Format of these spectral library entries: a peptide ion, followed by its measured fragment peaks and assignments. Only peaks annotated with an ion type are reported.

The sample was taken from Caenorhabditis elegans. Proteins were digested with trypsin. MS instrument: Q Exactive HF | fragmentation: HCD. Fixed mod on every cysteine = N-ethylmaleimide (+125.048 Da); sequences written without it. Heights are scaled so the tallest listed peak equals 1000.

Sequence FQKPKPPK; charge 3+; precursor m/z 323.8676
<pre>
70.066 : 782 <Imm-P>
74.061 : 186 <y1++>
84.045 : 115 <Imm-Q-NH3>
84.081 : 649 <Imm-K-NH3>
101.071 : 33 <Imm-Q>
120.081 : 1000 <Imm-F>
129.102 : 434 <y1-H2O>
130.086 : 75 <y1-NH3>
147.113 : 127 <y1>
171.113 : 56 <y3++>
226.155 : 138 <y2-H2O>
244.166 : 92 <y2>
276.134 : 30 <b2>
341.219 : 280 <y3>
363.719 : 33 <b6++>
403.250 : 155 <y7-NH3++>
566.366 : 114 <y5>
</pre>
Confidence: high